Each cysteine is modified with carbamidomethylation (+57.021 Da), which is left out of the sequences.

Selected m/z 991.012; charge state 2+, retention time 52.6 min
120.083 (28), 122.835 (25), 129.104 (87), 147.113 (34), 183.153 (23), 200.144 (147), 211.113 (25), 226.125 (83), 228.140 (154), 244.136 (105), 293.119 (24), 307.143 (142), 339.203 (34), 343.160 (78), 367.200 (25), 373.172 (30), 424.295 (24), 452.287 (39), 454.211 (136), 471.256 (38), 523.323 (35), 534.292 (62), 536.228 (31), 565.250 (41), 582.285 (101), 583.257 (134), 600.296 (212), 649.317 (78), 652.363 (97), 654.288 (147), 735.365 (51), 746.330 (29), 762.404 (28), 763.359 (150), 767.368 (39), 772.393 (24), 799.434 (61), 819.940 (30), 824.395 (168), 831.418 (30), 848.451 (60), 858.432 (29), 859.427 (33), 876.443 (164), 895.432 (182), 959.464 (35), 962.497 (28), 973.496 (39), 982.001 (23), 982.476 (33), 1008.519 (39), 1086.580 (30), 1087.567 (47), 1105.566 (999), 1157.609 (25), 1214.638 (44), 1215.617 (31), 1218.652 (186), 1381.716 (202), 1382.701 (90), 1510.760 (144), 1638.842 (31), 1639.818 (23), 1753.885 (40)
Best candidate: NLDKEYLPIAGLAEFCK (prob. 0.99)
Calculated monoisotopic mass: 1980.0026 Da
Cleavages seen: 15 of 16
Ions assigned: 1105.566 (y10), 600.296 (b5), 1381.716 (y12), 1218.652 (y11), 895.432 (y8), 824.395 (y7), 876.443 (b7), 763.359 (b6), 654.288 (y5), 1510.760 (y13), 307.143 (y2), 454.211 (y3), 583.257 (y4), 582.285 (b5-H2O), 343.160 (b3), 534.292 (KEYL internal), 848.451 (a7), 735.365 (a6), 1087.567 (y10-H2O), 1214.638 (b11), 565.250 (y4-H2O), 1753.885 (y15), 1008.519 (y9), 973.496 (b8), 767.368 (y6), 452.287 (PIAGL internal), 471.256 (b4), 523.323 (PIAGLA internal), 147.113 (y1), 339.203 (PIAG internal), 859.427 (b7-NH3), 1638.842 (y14), 1086.580 (b9), 373.172 (DKE internal), 819.940 (y14++), 746.330 (b6-NH3), 858.432 (b7-H2O), 120.083 (imm(F)), 1157.609 (b10), 982.001 (p-H2O++)

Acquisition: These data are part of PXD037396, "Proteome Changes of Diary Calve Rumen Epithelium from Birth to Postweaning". Taxonomy: Bos taurus. Conditions of this sample: strain: Holstein; material: rumen epithelium. Proteins were proteolysed with trypsin. Acquired on Q Exactive HF with HCD.